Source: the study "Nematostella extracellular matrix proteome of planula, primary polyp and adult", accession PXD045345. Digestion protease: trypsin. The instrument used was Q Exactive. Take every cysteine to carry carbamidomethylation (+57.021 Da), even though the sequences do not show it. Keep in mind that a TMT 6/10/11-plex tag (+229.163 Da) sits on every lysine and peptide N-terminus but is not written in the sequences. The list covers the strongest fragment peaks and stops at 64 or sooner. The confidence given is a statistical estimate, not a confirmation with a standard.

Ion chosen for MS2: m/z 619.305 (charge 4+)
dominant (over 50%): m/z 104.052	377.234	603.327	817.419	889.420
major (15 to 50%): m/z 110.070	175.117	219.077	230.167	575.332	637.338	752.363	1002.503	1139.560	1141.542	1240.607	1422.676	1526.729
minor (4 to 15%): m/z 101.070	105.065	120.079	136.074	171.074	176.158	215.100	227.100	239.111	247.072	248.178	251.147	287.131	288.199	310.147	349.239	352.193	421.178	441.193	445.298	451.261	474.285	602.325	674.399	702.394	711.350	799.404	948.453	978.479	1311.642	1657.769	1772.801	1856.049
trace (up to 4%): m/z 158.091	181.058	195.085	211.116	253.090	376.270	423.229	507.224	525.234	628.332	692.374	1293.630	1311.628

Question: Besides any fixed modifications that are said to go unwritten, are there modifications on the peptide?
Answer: No modification to report.

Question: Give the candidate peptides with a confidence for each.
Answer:
1. FPEVDMSQATHIHDWYLR, probability 99%

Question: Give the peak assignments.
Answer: 175.117 = y1, 288.199 = y2, 451.261 = y3, 637.338 = y4, 752.363 = y5, 889.420 = y6, 1002.503 = y7, 1139.560 = y8, 1240.607 = y9, 1311.642 = y10, 1526.729 = y12, 1657.769 = y13, 1772.801 = y14, 377.234 = b1, 474.285 = b2, 603.327 = b3, 702.394 = b4, 817.419 = b5, 948.453 = b6, 158.091 = y1-17, 1293.630 = y10-18, 1422.676 = y11-17, 711.350 = y11-18^2+, 799.404 = b5-18, 1141.542 = b17-18^2+, 349.239 = a1, 575.332 = a3, 674.399 = a4, 211.116 = internal-TH-28, 215.100 = internal-VD, 219.077 = internal-MS, 227.100 = internal-PE, 239.111 = internal-TH, 247.072 = internal-DM, 251.147 = internal-HI, 253.090 = internal-HD, 287.131 = internal-SQA, 310.147 = internal-ATH, 352.193 = internal-THI, 423.229 = internal-ATHI, 441.193 = internal-PEVD, 101.070 = immonium Q, 104.052 = immonium M, 110.070 = immonium H, 120.079 = immonium F, 136.074 = immonium Y, 230.167 = cleaved tag

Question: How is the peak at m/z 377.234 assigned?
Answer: Ion: b1. m/z: 377.234. Corresponds to the first residue (F), charge 1+.

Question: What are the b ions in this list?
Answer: b1, b2, b3, b4, b5 and b6.